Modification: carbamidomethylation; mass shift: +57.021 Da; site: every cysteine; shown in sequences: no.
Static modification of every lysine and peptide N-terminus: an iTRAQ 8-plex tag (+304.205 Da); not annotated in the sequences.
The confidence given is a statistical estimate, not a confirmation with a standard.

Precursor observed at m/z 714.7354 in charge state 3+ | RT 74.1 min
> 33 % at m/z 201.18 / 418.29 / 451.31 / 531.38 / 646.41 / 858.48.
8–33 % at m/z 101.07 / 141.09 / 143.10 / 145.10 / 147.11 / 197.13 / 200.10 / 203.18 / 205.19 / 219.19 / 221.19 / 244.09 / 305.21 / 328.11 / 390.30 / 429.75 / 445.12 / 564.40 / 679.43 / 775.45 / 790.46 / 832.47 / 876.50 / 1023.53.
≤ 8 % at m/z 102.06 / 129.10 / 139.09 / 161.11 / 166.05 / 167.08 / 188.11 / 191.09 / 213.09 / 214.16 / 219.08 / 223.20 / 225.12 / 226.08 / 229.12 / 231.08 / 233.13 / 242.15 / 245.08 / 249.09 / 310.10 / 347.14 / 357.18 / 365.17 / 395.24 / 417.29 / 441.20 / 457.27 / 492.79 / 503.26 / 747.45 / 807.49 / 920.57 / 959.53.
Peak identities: [(451.31, "y1"), (564.40, "y2"), (679.43, "y3"), (807.49, "y4"), (920.57, "y5"), (418.29, "b1"), (531.38, "b2"), (646.41, "b3"), (775.45, "b4"), (876.50, "b5"), (1023.53, "b6"), (790.46, "y4-NH3"), (395.24, "y4-H2O++"), (858.48, "b5-H2O"), (959.53, "b6-CH4SO"), (390.30, "a1"), (747.45, "a4"), (191.09, "internal M(+15.99)A-CO"), (200.10, "internal AQ"), (214.16, "internal QL-CO"), (219.08, "internal M(+15.99)A"), (229.12, "internal ID"), (231.08, "internal TM(+15.99)-H2O"), (242.15, "internal QL"), (244.09, "internal QD"), (245.08, "internal DE"), (249.09, "internal TM(+15.99)"), (347.14, "internal M(+15.99)AQ"), (357.18, "internal LQD"), (101.07, "imm Q"), (102.06, "imm E"), (305.21, "intact tag")]
Rank 1: IIDETM(+15.99)AQLQDLK 99%
PTMs: oxidation on M6
Molecular formula: C79[13C]14H160N22[15N]2O30S
Monoisotopic mass: 2141.1863 Da
Share of listed intensity explained: 66%
Cleavages seen: 11 of 12

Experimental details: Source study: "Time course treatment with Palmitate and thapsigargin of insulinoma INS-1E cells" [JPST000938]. Species sampled: Rattus rattus. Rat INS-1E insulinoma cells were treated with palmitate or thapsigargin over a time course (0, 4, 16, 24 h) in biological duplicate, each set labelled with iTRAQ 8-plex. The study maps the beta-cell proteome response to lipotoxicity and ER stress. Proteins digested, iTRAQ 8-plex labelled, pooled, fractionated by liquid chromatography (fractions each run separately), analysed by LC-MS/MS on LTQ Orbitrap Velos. Recorded for this sample: material: INS-1E insulinoma cells; strain: INS-1E. The digest was prepared with trypsin. Instrument: LTQ Orbitrap Velos (fragmentation by HCD).